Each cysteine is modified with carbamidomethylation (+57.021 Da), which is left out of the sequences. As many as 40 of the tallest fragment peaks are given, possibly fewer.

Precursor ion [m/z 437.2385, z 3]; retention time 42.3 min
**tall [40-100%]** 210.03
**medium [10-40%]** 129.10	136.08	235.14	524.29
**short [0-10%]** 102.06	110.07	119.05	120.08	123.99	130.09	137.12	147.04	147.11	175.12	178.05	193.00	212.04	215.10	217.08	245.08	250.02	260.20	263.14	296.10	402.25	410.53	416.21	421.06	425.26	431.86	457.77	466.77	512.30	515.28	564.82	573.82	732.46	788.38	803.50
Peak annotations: 147.11 y1, 260.20 y2, 732.46 y6, 803.50 y7, 402.25 y7++, 466.77 y8++, 524.29 y9++, 573.82 y10++, 263.14 b2, 129.10 y1-H2O, 130.09 y1-NH3, 457.77 y8-H2O++, 515.28 y9-H2O++, 564.82 y10-H2O++, 235.14 a2, 102.06 Imm-E, 136.08 Imm-Y
Top hit: YVDEASKKEIK - very high, 99%
Matched intensity: 42%
Cleavages seen: 7 of 10
Protein: Small ribosomal subunit protein uS9 (RPS16, P62249)
Protein positions: 99-109
Species: Homo sapiens
Observed mass: 1308.694 Da

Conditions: The sample was sourced from Homo sapiens. The sample: material: prostate tissue (FFPE); method: Super-SILAC spike-in, Q Exactive; extract: whole cell protein extract, FASP, SAX fractionated. The digesting enzyme was trypsin. Fragmentation technique: HCD.